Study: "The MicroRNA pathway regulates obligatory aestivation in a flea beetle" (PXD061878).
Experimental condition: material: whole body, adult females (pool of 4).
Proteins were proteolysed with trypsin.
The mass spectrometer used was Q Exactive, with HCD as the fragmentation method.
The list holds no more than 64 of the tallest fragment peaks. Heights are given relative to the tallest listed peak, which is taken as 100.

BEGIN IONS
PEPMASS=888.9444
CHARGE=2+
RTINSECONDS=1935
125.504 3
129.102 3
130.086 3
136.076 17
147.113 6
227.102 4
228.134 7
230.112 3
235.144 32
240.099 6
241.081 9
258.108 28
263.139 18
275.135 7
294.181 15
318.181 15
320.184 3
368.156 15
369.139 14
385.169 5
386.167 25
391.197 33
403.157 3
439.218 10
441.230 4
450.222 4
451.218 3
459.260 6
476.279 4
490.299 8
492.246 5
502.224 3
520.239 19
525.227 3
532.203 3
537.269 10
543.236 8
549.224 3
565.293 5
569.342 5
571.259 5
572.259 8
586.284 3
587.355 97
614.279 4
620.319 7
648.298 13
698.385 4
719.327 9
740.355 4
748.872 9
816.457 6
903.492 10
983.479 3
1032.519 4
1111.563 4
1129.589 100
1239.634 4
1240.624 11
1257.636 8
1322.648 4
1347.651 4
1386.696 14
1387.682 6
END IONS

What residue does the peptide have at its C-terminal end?
Lysine (K)

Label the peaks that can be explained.
147.11 (y1 +K), 294.18 (y2 +F), 490.30 (y4 +PV), 587.36 (y5 +P), 816.46 (y7 +TQ), 903.49 (y8 +S), 1129.59 (y10 +PE), 565.29 (y10++), 1257.64 (y11 +Q), 1386.70 (y12 +E), 263.14 (b2 +YV), 391.20 (b3 +Q), 520.24 (b4 +E), 648.30 (b5 +Q), 129.10 (y1-H2O), 130.09 (y1-NH3), 698.39 (y6-NH3), 1111.56 (y10-H2O), 1239.63 (y11-H2O), 1240.62 (y11-NH3), 620.32 (y11-H2O++), 748.87 (y13-H2O++), 502.22 (b4-H2O), 235.14 (a2), 492.25 (a4), 227.10 (internal PE), 228.13 (internal VQ), 230.11 (internal TQ), 240.10 (internal QE-H2O), 258.11 (internal QE), 368.16 (internal QEQ-H2O), 386.17 (internal QEQ), 136.08 (Imm-Y)

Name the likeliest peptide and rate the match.
#1 YVQEQPESTQPPVFK (0.99)

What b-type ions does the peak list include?
b2, b3, b4 and b5.

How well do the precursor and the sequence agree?
Expected m/z 888.9438; deviation +0.7 ppm.

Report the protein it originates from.
Titin (PSYICH_LOCUS13344, A0A9P0D1M7), residues 858 to 872.